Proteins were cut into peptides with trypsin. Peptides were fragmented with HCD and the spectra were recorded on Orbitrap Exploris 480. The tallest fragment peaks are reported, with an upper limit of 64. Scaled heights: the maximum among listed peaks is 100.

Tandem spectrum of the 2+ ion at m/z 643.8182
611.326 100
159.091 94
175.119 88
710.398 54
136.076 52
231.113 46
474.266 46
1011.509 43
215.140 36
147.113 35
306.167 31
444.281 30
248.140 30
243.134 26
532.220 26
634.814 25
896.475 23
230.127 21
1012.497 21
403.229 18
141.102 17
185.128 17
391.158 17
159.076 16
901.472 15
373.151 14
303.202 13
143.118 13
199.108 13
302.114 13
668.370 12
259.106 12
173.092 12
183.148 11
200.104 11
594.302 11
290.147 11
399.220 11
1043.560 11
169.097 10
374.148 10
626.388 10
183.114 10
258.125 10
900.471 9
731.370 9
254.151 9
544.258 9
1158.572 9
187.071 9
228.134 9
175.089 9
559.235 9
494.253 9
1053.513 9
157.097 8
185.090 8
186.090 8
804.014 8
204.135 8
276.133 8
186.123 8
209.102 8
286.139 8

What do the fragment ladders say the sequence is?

Since the precursor at m/z 643.8182 has charge 2+, its neutral mass is 1285.622 Da.

y series from the C-terminal end, starting value H2O + H+ (19.018):
y1 175.119: +156.101 = R
y2 290.147: +115.028 = D
y3 403.229: +113.082 = L/I
y4 474.266: +71.037 = A
y5 611.326: +137.060 = H
y6 710.398: +99.072 = V
y7 896.475: +186.077 = W
y8 1011.509: +115.034 = D
y9 1158.572: +147.063 = F
MH+ minus the last y ion: 128.06 = Q

Starting from a proton (1.007), the b series reads from the N-terminus:
b2 276.133: +275.126 = possibly F + Q, or K + M(+15.99) (order not shown)
b3 391.158: +115.025 = D

The matched peptide reads QFDWVHAIDR and has a calculated mass of 1285.620 Da. Caveat: nothing in these steps tells L from I.

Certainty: confident
Fragment ions:
159.091 → imm W
175.119 → y1
185.128 → internal-AI
209.102 → internal-HA
248.140 → a2
258.125 → b2-H2O
259.106 → b2-NH3
276.133 → b2
290.147 → y2
302.114 → internal-DW
306.167 → y5++
373.151 → b3-H2O
391.158 → b3
403.229 → y3
474.266 → y4
494.253 → internal-WVHA
559.235 → b4-H2O
594.302 → y5-NH3
611.326 → y5
634.814 → parent-H2O++
710.398 → y6
896.475 → y7
1011.509 → y8
1158.572 → y9